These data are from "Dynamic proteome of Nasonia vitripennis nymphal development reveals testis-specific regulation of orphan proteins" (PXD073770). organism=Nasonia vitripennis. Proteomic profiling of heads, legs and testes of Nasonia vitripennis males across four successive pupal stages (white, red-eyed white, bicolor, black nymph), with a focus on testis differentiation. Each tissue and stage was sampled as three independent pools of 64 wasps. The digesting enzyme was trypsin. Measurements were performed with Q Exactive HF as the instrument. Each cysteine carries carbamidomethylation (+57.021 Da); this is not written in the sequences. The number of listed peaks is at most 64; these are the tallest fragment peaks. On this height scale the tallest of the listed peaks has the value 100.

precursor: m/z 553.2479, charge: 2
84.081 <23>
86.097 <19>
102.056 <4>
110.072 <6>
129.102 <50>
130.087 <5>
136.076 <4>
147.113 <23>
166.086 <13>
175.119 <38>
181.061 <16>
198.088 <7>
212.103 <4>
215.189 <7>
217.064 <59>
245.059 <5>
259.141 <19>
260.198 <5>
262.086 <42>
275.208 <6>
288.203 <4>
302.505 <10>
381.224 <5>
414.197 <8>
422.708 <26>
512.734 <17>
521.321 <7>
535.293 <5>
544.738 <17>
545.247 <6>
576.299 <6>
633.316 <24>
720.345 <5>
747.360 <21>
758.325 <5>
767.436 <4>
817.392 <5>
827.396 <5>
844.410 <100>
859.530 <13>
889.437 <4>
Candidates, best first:
  M[Oxidation]NPNGCQIR, almost certain
Modified residues: oxidation on M1; Chemical formula: C42H72N16O15S2; Theoretical neutral mass: 1104.4804 Da; Error: +0.7 ppm; Intensity explained: 49%; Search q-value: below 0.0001; Protein: Chitin-binding type-2 domain-containing protein (100122740, A0A7M7HDI1); Residues: 223-231; Taxon: Nasonia vitripennis; Neutral mass: 1104.481 Da; Residues whose order the peaks leave open: M1-N2, C6-Q7
Ion assignments:
m/z 844.41: y7
m/z 262.09: b2
m/z 175.12: y1
m/z 422.71: y7 2+
m/z 633.32: y5
m/z 747.36: y6
m/z 86.10: immonium L/I
m/z 544.74: parent-NH3 2+
m/z 414.20: y7-NH3 2+
m/z 198.09: b2-CH4SO
m/z 576.30: y4
m/z 245.06: b2-NH3
m/z 288.20: y2
m/z 212.10: int(NP)